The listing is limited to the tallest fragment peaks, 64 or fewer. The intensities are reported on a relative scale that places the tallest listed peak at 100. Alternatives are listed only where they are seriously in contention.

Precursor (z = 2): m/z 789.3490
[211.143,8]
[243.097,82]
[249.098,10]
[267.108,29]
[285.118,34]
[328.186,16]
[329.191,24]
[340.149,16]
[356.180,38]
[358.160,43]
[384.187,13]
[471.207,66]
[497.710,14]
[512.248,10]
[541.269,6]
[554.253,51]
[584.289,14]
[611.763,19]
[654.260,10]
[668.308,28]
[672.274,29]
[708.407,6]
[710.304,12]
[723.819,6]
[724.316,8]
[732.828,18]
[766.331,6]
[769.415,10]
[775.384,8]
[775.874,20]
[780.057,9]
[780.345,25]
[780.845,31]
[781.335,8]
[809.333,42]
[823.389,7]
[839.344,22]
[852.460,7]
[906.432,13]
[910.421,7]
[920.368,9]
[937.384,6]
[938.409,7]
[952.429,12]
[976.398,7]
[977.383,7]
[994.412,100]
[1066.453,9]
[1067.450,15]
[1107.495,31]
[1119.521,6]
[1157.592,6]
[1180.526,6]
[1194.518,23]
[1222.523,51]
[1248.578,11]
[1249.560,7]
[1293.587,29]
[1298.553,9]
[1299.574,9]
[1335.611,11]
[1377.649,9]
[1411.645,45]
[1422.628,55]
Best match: (+42.01)-AELDIGQHC(+57.02)QVEH
P(correct): 0.99
Modifications: acetylation on the N-terminus and carbamidomethylation on C9 | Theoretical neutral mass: 1576.6940 Da | Explained intensity: 76% | From protein: AN1-type zinc finger protein 1 (ZFAND1, Q8TCF1) | Protein's organism: Homo sapiens | Observed mass: 1576.683 Da | Order not shown by the fragments: none
Ions assigned:
[211.143,8] "none"
[243.097,82] "b2"
[249.098,10] "none"
[267.108,29] "y2-H2O"
[285.118,34] "y2"
[328.186,16] "a3"
[329.191,24] "none"
[340.149,16] "int. ELD-H2O"
[356.180,38] "b3"
[358.160,43] "int. ELD"
[384.187,13] "y3"
[471.207,66] "b4"
[497.710,14] "y8^2"
[512.248,10] "y4"
[541.269,6] "none"
[554.253,51] "y9^2"
[584.289,14] "b5"
[611.763,19] "y10^2"
[654.260,10] "y5-H2O"
[668.308,28] "y11^2"
[672.274,29] "y5"
[708.407,6] "none"
[710.304,12] "none"
[723.819,6] "y12-H2O^2"
[724.316,8] "y12-NH3^2"
[732.828,18] "y12^2"
[766.331,6] "none"
[769.415,10] "none"
[775.384,8] "none"
[775.874,20] "none"
[780.057,9] "none"
[780.345,25] "parent-H2O^2"
[780.845,31] "parent-NH3^2"
[781.335,8] "none"
[809.333,42] "y6"
[823.389,7] "none"
[839.344,22] "none"
[852.460,7] "none"
[906.432,13] "b8"
[910.421,7] "none"
[920.368,9] "y7-NH3"
[937.384,6] "y7"
[938.409,7] "none"
[952.429,12] "none"
[976.398,7] "y8-H2O"
[977.383,7] "y8-NH3"
[994.412,100] "y8"
[1066.453,9] "b9"
[1067.450,15] "none"
[1107.495,31] "y9"
[1119.521,6] "none"
[1157.592,6] "none"
[1180.526,6] "none"
[1194.518,23] "b10"
[1222.523,51] "y10"
[1248.578,11] "none"
[1249.560,7] "none"
[1293.587,29] "b11"
[1298.553,9] "none"
[1299.574,9] "none"
[1335.611,11] "y11"
[1377.649,9] "none"
[1411.645,45] "none"
[1422.628,55] "b12"

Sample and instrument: Species: Homo sapiens. Sample conditions: strain: BT-474; material: cultured breast cancer cells; extract: full proteome, hydrophilic strong anion exchange fractionation; fraction: 20. The experiment used HCD for fragmentation.